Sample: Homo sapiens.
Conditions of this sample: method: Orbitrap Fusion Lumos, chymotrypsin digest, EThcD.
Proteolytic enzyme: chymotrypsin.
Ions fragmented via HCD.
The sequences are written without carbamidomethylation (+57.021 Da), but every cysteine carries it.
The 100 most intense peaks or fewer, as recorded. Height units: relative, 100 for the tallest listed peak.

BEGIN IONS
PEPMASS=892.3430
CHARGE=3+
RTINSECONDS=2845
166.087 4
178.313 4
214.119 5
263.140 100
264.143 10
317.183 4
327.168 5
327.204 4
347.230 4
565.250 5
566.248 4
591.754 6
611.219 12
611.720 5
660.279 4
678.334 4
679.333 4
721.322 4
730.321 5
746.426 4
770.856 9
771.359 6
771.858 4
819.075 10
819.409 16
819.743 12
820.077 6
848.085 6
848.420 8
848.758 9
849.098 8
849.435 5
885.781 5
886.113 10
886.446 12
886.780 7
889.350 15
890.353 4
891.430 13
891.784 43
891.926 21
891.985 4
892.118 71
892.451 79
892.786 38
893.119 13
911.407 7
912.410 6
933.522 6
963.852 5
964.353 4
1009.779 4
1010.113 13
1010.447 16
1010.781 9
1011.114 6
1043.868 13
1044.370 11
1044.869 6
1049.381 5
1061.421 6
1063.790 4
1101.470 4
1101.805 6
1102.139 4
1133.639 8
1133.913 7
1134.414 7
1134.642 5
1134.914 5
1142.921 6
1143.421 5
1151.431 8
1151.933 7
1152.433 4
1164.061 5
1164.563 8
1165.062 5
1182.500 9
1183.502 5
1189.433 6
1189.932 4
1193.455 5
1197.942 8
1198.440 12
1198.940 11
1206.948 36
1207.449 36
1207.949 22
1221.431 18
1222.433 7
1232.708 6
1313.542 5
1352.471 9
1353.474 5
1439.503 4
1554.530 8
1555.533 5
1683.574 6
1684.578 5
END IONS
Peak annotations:
166.087,y1
263.140,y2
660.279,b5
889.350,b7
1049.381,b8
1221.431,b10
611.219,b10++
1352.471,b11
1439.503,b12
1554.530,b13
1683.574,b14
963.852,b16++
1043.868,b17++
1142.921,b19++
1206.948,b20++
1133.913,b19-H2O++
1197.942,b20-H2O++
1198.440,b20-NH3++
327.168,internal PTQ
264.143,y2 isotope
611.720,b10++ isotope
890.353,b7 isotope
964.353,b16++ isotope
1044.370,b17++ isotope
1044.869,b17++ 2nd isotope
1134.414,b19-H2O++ isotope
1134.914,b19-H2O++ 2nd isotope
1143.421,b19++ isotope
1198.940,b20-NH3++ isotope
1207.449,b20++ isotope
1207.949,b20++ 2nd isotope
1222.433,b10 isotope
1353.474,b11 isotope
1555.533,b13 isotope
1684.578,b14 isotope
Leading candidate: LCDRDNDCGDMSDEKDCPTQPF, probability 0.99
Mods: only the fixed ones | Elemental formula: C104H159N31O44S4 | Mass error: +1.2 ppm | Share of listed intensity explained: 39% | Backbone bonds with an ion: 13 of 21 | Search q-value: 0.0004 | From protein: Low-density lipoprotein receptor-related protein 2 (LRP2, P98164) | Residues: 1289-1310 | Species: Homo sapiens | Observed mass: 2674.007 Da | Residues whose order the peaks leave open: L1-D5, N6-D7, G9-D10, K15-D16, P18-T19